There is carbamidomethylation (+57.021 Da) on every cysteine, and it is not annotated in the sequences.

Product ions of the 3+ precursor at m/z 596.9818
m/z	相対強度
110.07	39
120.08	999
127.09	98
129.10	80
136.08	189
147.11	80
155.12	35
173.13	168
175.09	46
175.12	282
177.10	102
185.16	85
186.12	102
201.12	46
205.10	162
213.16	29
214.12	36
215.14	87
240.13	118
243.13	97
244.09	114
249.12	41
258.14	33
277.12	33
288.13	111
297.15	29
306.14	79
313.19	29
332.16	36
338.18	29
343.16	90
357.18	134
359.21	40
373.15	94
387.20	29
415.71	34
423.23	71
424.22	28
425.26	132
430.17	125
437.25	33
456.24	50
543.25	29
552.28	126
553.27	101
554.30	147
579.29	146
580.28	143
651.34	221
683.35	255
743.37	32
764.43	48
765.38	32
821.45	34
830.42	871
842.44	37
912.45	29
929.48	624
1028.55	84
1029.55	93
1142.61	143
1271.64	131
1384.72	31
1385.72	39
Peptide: FGTVLENVVFEEHIR
Estimated probability: 0.99
Alternative assignments: none close
Modified residues: none
Chemical formula: C82H125N21O24
Precursor error: +1.6 ppm
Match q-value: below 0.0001
Protein's organism: Solanum lycopersicum
Ion assignments: 120.08 imm(F), 830.42 y6, 929.48 y7, 175.12 y1, 683.35 y5, 173.13 int. TV-CO, 205.10 b2, 554.30 y4, 1142.61 y9, 357.18 int. LEN, 425.26 y3, 1271.64 y10, 240.13 int. GTV-H2O, 244.09 int. EN, 288.13 b3-H2O, 186.12 int. NV-CO, 177.10 a2, 243.13 int. LE, 1029.55 y8 13C, 343.16 int. ENV, 215.14 int. LE-CO, 185.16 int. VL-CO, 1028.55 y8, 306.14 b3, 456.24 y7-H2O++, 201.12 int. TV, 249.12 int. FE-CO, 1385.72 y11 13C, 110.07 imm(H), 842.44 b8-H2O, 214.12 int. NV, 415.71 y6++, 258.14 int. GTV, 277.12 int. FE, 743.37 b7-H2O, 1384.72 y11, 213.16 int. VL, 912.45 y7-NH3, 313.19 int. NVV, 387.20 b4-H2O

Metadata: Derived from Solanum lycopersicum. Recorded for this sample: strain: Micro-Tom; material: stamens from 10 mm floral buds. Protein cleavage by trypsin. What were the spectra measured on? Q Exactive.